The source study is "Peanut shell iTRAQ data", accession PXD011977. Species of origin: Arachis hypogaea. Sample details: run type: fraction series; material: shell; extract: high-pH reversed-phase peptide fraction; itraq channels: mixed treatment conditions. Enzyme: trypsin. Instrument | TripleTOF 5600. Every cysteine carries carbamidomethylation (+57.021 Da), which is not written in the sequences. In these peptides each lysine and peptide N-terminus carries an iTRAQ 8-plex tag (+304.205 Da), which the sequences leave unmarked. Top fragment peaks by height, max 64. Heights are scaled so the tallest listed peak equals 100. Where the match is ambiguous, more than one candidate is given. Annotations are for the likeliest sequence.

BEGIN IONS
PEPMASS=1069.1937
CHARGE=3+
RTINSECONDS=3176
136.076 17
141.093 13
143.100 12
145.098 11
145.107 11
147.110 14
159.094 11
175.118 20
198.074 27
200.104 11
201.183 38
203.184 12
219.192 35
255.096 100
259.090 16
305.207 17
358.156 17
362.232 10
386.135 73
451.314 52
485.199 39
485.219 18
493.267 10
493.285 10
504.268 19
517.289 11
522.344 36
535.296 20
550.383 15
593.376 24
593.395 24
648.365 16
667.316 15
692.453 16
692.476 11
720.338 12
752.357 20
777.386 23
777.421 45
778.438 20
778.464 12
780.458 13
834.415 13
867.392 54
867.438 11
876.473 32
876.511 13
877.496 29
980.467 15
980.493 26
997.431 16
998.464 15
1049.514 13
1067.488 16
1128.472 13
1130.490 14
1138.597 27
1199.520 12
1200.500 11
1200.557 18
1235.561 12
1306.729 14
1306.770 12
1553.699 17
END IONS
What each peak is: 451.314 [y1 +K]; 522.344 [y2 +A]; 593.395 [y3 +A]; 692.453 [y4 +V]; 362.232 [b1 +G]; 493.267 [b2 +M]; 752.357 [b4 +MQ]; 867.392 [b5 +D]; 980.493 [b6 +L]; 1067.488 [b7 +S]; 1553.699 [b11]; 1049.514 [b7-H2O]; 1235.561 [b8-H2O]; 136.076 [imm(Y)]; 159.094 [imm(W)]
Interpretation: GMMQDLSWDNAAQQYEEVLVAAK (probable, 90%)
PTMs: only the fixed ones
Theoretical neutral mass: 3204.6045 Da
Error: -14.1 ppm
Intensity explained: 25%
Cleavages seen: 11 of 22
Neutral mass: 3204.559 Da